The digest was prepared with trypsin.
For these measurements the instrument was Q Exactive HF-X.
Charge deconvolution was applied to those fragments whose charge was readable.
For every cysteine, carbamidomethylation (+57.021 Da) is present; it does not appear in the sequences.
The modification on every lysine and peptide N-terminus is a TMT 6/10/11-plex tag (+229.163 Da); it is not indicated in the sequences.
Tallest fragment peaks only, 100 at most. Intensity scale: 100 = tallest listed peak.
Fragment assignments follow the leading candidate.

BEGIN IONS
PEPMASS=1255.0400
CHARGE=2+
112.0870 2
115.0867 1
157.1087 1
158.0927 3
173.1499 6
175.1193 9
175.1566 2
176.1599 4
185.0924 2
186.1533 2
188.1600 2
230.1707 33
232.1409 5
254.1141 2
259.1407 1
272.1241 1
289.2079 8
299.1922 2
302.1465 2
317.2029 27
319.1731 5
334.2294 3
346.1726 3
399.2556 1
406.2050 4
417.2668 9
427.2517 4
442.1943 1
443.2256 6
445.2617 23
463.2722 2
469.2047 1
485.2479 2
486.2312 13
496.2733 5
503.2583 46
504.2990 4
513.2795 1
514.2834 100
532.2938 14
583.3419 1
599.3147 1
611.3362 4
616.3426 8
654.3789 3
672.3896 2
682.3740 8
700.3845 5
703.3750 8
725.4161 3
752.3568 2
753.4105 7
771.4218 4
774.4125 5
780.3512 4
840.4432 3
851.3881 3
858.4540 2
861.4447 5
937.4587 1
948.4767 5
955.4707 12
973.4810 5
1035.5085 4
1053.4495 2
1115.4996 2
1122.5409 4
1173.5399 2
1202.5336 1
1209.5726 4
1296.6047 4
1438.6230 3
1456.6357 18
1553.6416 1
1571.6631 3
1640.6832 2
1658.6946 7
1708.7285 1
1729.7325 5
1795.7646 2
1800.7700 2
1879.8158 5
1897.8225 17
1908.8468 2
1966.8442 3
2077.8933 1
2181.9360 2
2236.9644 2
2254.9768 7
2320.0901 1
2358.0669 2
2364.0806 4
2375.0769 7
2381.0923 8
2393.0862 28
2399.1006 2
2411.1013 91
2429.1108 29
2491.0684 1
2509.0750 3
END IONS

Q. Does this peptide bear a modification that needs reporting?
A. Yes, list phosphorylation on S3.

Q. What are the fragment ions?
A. 112.09 is R-NH3 immonium, 157.11 is y1-H2O, 158.09 is y1-NH3, 175.12 is y1, 185.09 is PS internal, 230.17 is intact tag, 232.14 is y2, 254.11 is PSS-H2O internal, 272.12 is PSS internal, 289.21 is a1, 302.15 is y3-NH3, 317.20 is b1, 319.17 is y3, 406.21 is y4, 417.27 is a2, 427.25 is b2-H2O, 442.19 is PAASD internal, 445.26 is b2, 485.25 is y5-H2O, 486.23 is y5-NH3, 503.26 is y5, 514.28 is b3-H3PO4, 599.31 is y6-NH3, 611.34 is b4-H3PO4, 616.34 is y6, 682.37 is b5-H3PO4, 703.38 is y7, 752.36 is a5, 753.41 is b6-H3PO4, 774.41 is y8, 780.35 is b5, 840.44 is b7-H3PO4, 851.39 is b6, 861.44 is y9, 948.48 is y10, 955.47 is b8-H3PO4, 1035.51 is y11, 1053.45 is b8, 1115.50 is b9-H3PO4, 1122.54 is y12, 1202.53 is b10-H3PO4, 1209.57 is y13, 1296.60 is y14, 1438.62 is y15-H2O, 1456.64 is y15, 1553.64 is y16-H2O, 1571.66 is y16, 1640.68 is y17-H2O, 1658.69 is y17, 1708.73 is b16-H3PO4, 1729.73 is y18, 1795.76 is b17-H3PO4, 1800.77 is y19, 1879.82 is y20-H2O, 1897.82 is y20, 1908.85 is b18-H3PO4, 1966.84 is y21-H3PO4, 2509.08 is precursor

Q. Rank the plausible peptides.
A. SQS[+79.9663]PAASDCSSSSSSASLPSSGR (confidence 0.99)

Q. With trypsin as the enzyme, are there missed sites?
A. Zero missed sites.